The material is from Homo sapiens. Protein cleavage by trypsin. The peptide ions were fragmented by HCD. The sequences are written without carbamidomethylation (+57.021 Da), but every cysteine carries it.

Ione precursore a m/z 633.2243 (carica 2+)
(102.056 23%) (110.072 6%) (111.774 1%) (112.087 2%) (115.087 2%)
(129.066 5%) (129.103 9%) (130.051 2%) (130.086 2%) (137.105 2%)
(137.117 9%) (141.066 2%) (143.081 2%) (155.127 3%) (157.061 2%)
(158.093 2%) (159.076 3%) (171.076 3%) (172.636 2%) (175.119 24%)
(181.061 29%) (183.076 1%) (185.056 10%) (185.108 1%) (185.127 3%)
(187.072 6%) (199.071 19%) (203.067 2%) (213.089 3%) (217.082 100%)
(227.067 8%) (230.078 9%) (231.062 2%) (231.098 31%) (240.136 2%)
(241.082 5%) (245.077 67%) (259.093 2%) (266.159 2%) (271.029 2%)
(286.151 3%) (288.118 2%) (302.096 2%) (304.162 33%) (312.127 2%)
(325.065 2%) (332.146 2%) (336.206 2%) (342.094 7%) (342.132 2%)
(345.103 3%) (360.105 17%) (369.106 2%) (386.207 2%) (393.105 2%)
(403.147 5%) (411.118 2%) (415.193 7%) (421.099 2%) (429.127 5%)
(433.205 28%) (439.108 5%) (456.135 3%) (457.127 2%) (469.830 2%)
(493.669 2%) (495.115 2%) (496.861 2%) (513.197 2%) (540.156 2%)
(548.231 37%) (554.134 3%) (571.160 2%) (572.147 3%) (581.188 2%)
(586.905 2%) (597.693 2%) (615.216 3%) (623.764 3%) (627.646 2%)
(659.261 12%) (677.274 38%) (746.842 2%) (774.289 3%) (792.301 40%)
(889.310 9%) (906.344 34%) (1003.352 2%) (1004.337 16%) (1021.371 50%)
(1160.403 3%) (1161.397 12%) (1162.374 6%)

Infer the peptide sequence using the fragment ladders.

Neutral mass 1264.434 Da (precursor m/z 633.2243, 2+).

Beginning at water plus a proton (19.018), read the y ions from the C-terminus:
y1 175.119: +156.101 = R
y2 304.162: +129.043 = E
y3 433.205: +129.043 = E
y4 548.231: +115.026 = D
y5 677.274: +129.043 = E
y6 792.301: +115.027 = D
y7 906.344: +114.043 = N
y8 1021.371: +115.027 = D
Intact peptide (MH+) less the final y ion: 244.07 = a gap, perhaps D + E, or M(+15.99) + P

Start at 1.007 (a proton) and follow the b series from the N-terminus:
b2 245.077: +244.070 = a gap, perhaps D + E, or M(+15.99) + P
b3 360.105: +115.028 = D

From these steps alone: {244.070}DNDEDEER.

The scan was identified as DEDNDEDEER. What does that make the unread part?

244.070 = DE (calculated 244.070)
The whole peptide comes to 1264.433 Da, against 1264.434 measured.

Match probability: 0.99
Explained peaks: Imm-E 102.06, Imm-R-NH3 112.09, y1-NH3+ 158.09, y1+ 175.12, a2+ 217.08, b2-H2O+ 227.07, DN internal 230.08, EE-CO internal 231.10, EE-H2O internal 241.08, b2+ 245.08, EE internal 259.09, y2-H2O+ 286.15, y2+ 304.16, b3-H2O+ 342.09, DND internal 345.10, b3+ 360.11, y3-H2O+ 415.19, y3+ 433.21, b4-H2O+ 456.14, y4+ 548.23, b5-H2O+ 571.16, b5-NH3+ 572.15, y5-H2O+ 659.26, y5+ 677.27, y6-H2O+ 774.29, y6+ 792.30, y7-NH3+ 889.31, y7+ 906.34, y8-H2O+ 1003.35, y8-NH3+ 1004.34, y8+ 1021.37